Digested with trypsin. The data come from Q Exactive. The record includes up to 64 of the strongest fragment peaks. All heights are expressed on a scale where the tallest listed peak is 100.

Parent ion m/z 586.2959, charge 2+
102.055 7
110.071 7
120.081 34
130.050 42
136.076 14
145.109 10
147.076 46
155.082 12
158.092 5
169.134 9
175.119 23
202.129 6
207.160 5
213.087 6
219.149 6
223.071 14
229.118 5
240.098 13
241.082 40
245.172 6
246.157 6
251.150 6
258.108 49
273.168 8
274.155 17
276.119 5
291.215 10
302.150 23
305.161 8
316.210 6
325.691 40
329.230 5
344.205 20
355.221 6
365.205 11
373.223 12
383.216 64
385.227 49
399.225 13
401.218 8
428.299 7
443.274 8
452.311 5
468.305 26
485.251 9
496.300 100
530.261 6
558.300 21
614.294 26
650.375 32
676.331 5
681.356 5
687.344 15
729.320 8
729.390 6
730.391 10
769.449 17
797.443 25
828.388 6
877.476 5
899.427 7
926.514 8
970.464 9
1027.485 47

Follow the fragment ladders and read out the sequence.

The precursor at m/z 586.2959, charge 2+, has a neutral mass of 1170.577 Da.

We read the y series from the C-terminus, starting from water plus a proton (19.018):
y1 175.119: +156.101 = R
y3 485.251: +310.132 = perhaps F + Y (order unknown)
y4 614.294: +129.043 = E
y5 729.320: +115.026 = D
y6 828.388: +99.068 = V
y7 899.427: +71.039 = A
y8 970.464: +71.037 = A
MH+ - last y ion: 201.12 = G with the terminal +144.10

The b-ion series, read from the N-terminus, with a start of 1.007 (one proton):
b1 202.129: +201.122 = G with the terminal +144.10
b2 273.168: +71.039 = A
b3 344.205: +71.037 = A
b4 443.274: +99.069 = V
b5 558.300: +115.026 = D
b6 687.344: +129.044 = E
(MH+ - H2O) less the final b ion: 466.23 = a gap, left open

Sequence with mass gaps: [iTRAQ4plex]-GAAVDE<gap 310.132>R.

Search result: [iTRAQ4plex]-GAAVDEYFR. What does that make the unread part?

YF accounts for the 310.132 gap (calc. 310.132).
Calculated mass 1170.579 Da; observed 1170.577 Da.

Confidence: 99%
Marked peaks:
- 102.055: immonium E
- 120.081: immonium F
- 136.076: immonium Y
- 145.109: tag ion
- 158.092: y1-NH3
- 175.119: y1
- 202.129: b1
- 245.172: a2
- 273.168: b2
- 305.161: y2-NH3
- 316.210: a3
- 344.205: b3
- 443.274: b4
- 485.251: y3
- 558.300: b5
- 614.294: y4
- 687.344: b6
- 729.320: y5
- 828.388: y6
- 899.427: y7
- 970.464: y8